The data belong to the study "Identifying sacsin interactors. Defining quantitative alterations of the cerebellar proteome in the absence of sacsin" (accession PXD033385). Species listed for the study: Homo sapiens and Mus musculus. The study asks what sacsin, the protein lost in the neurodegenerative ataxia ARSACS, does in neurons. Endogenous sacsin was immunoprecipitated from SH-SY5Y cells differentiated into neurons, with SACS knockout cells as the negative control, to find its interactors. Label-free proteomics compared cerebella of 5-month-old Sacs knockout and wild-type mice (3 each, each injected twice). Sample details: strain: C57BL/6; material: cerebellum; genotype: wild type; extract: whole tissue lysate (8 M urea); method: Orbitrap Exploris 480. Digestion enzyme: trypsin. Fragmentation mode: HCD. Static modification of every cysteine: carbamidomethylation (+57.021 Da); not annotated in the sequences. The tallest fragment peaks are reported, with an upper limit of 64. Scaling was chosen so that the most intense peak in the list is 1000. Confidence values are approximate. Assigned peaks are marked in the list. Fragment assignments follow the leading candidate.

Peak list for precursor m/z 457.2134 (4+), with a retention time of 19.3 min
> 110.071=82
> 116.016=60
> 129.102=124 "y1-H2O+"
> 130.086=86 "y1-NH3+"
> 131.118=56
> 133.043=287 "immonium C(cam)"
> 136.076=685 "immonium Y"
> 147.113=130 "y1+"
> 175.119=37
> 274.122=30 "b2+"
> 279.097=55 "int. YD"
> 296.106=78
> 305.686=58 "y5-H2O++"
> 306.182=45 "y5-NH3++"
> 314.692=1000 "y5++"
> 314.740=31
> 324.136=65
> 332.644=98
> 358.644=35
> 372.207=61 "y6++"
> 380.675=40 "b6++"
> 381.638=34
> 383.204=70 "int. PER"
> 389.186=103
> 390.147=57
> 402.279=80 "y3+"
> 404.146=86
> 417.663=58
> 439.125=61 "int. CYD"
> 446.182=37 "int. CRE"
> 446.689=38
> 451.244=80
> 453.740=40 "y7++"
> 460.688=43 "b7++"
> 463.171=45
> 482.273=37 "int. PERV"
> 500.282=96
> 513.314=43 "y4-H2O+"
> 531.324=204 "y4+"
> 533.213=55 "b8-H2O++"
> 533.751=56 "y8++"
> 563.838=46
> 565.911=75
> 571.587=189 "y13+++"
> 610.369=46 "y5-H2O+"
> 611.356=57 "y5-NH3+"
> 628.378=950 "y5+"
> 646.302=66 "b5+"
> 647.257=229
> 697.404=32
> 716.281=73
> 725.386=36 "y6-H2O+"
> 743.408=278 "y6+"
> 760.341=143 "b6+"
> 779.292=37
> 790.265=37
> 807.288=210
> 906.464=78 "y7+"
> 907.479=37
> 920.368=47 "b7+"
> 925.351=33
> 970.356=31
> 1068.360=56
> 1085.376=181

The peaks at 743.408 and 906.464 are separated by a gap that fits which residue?
For a gap of 163.056, the match is tyrosine (Y), with residue mass 163.063.

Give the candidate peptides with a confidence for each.
ICRESNCYDPERVK, probability 99%

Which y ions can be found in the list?
y1, y3, y4, y5, y6, y7, y8 and y13.

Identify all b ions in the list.
b2, b5, b6 and b7.

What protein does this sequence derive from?
Clathrin heavy chain 1 (CLTC, Q00610, Homo sapiens), residues 747 to 760; number of other genes with the same peptide: 2.

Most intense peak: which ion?
At m/z 314.692 the ion is y5++, which denotes the last 5 residues (PERVK), charge 2+.